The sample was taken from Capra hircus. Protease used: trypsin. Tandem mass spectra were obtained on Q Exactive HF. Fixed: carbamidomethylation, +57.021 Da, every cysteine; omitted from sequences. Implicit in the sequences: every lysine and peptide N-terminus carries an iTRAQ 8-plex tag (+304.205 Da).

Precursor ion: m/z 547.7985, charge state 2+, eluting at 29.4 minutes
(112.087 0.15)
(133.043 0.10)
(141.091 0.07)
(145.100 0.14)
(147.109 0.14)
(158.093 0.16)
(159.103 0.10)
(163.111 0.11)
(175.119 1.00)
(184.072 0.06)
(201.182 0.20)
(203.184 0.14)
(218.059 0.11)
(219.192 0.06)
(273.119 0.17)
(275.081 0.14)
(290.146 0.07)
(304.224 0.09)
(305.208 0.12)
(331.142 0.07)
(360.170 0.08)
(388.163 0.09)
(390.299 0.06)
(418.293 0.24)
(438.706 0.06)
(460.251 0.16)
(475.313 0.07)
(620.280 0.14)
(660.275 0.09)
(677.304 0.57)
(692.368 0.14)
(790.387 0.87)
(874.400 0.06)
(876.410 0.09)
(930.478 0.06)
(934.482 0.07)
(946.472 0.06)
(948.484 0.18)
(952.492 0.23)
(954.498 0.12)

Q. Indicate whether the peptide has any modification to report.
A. No, there is none to report.

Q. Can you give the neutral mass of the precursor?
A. Computed: 1093.582 Da. Method: (m/z − 1.00728) × 2.

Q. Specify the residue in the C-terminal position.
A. R = arginine.

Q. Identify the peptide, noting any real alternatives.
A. IGCGLDR (confidence 99%)

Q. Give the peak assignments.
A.
- immonium R-17, 112.087
- immonium C(cam), 133.043
- y1-17, 158.093
- y1, 175.119
- internal-GC, 218.059
- y2-17, 273.119
- internal-GCG, 275.081
- y2, 290.146
- internal-CGL, 331.142
- internal-GCGL, 388.163
- a1, 390.299
- b1, 418.293
- y4, 460.251
- b2, 475.313
- y5, 620.280
- y6-17, 660.275
- y6, 677.304
- b4, 692.368

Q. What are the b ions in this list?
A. b1, b2 and b4.